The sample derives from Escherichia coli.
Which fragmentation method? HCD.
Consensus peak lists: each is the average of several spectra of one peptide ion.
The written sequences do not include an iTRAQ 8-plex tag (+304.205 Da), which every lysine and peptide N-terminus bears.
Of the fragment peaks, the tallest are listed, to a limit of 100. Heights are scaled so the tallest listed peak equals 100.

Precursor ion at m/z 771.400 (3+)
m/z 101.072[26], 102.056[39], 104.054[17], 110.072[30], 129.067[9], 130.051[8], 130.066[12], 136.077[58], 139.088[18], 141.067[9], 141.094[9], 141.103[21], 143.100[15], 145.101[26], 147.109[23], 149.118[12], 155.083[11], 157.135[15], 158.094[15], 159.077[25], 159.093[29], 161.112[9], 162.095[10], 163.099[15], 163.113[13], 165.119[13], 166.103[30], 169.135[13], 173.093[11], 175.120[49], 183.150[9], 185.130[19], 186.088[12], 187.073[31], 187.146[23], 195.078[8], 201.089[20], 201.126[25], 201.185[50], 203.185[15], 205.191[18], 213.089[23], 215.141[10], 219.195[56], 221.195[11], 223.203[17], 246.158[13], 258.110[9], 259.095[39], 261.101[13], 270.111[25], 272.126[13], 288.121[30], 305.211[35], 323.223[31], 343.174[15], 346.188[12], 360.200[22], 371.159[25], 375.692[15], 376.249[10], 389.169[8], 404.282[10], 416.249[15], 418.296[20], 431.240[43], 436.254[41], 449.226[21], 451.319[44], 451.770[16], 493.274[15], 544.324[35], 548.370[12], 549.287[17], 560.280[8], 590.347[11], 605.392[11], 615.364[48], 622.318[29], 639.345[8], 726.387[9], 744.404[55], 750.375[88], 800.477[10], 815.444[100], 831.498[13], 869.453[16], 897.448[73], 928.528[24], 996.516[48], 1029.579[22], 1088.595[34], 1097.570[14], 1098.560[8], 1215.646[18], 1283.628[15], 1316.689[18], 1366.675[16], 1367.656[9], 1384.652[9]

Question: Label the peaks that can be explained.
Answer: y1 (175.120); y2 (246.158); y3 (360.200); y4 (431.240); y5 (544.324); y6 (615.364); y7 (744.404); y8 (815.444); y9 (928.528); y10 (1029.579); y12 (1215.646); y13 (1316.689); b1 (436.254); b2 (493.274); b3 (622.318); b4 (750.375); b5 (897.448); b6 (996.516); b7 (1097.570); b9 (1283.628); y1-NH3 (158.094); y3-NH3 (343.174); y7-H2O (726.387); b10-H2O (1366.675); b10-NH3 (1367.656); a5 (869.453); int(TGE-H2O) (270.111); int(AEA) (272.126); int(TGE) (288.121); int(TGET) (389.169); immonium Q (101.072); immonium E (102.056); immonium M (104.054); tag ion (305.211); b7 isotope (1098.560)

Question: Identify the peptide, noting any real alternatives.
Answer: MGEQFVTGETIAEALANAR
Probability: 0.99

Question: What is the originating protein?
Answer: Bifunctional protein PutA (putA, P09546), residues 255 to 273.